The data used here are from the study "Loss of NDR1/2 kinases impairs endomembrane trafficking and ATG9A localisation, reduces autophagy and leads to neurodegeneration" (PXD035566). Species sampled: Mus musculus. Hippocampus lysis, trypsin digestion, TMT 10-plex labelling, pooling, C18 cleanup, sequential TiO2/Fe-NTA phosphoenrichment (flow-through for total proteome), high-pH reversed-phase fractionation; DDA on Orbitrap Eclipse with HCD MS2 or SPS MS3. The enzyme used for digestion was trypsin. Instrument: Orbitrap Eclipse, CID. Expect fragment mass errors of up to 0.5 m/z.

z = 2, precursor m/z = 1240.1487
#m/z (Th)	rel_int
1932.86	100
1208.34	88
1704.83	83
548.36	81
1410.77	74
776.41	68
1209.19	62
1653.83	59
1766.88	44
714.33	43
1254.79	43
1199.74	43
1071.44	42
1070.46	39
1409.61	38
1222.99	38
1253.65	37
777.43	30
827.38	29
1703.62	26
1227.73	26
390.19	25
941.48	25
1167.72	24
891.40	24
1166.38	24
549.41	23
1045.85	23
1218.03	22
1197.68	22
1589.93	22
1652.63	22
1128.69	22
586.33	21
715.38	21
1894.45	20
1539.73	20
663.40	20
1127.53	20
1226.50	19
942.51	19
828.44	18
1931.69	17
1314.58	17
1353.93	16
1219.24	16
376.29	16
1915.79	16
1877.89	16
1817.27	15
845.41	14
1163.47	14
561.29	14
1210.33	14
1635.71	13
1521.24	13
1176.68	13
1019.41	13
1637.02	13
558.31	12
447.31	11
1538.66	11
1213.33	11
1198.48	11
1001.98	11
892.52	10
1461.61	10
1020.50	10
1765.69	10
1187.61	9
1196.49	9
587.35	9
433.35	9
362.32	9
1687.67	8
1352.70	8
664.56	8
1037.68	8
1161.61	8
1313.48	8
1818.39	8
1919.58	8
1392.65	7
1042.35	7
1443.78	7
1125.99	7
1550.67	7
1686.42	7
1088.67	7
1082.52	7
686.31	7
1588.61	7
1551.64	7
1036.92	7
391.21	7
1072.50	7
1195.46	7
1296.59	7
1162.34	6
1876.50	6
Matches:
1. (+229.16)-C(+57.02)PVQLNEGVSFQDLDTAK(+229.16) (99%)
Modifications: a TMT 6/10/11-plex tag on the N-terminus, carbamidomethylation on C1 and a TMT 6/10/11-plex tag on K18
Mass error: -0.1 ppm
Share of listed intensity explained: 39%
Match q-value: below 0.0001
Protein's organism: Mus musculus
Stretches of unproven order: P2-V3
Fragment annotation:
mz,ion
376.29,y1
390.19,b1
391.21,b1 M+1
447.31,y2
548.36,y3
549.41,y3 M+1
558.31,a3
586.33,b3
587.35,b3 M+1
663.40,y4
664.56,y4 M+1
686.31,a4
714.33,b4
715.38,b4 M+1
776.41,y5
777.43,y5 M+1
827.38,b5
828.44,b5 M+1
891.40,y6
892.52,y6 M+1
941.48,b6
942.51,b6 M+1
1019.41,y7
1020.50,y7 M+1
1042.35,a7
1070.46,b7
1127.53,b8
1226.50,b9
1253.65,y9
1296.59,b10-NH3
1313.48,b10
1352.70,y10
1392.65,y11-NH3
1409.61,y11
1443.78,b11-NH3
1538.66,y12
1588.61,b12
1635.71,y13-NH3
1652.63,y13
1703.62,b13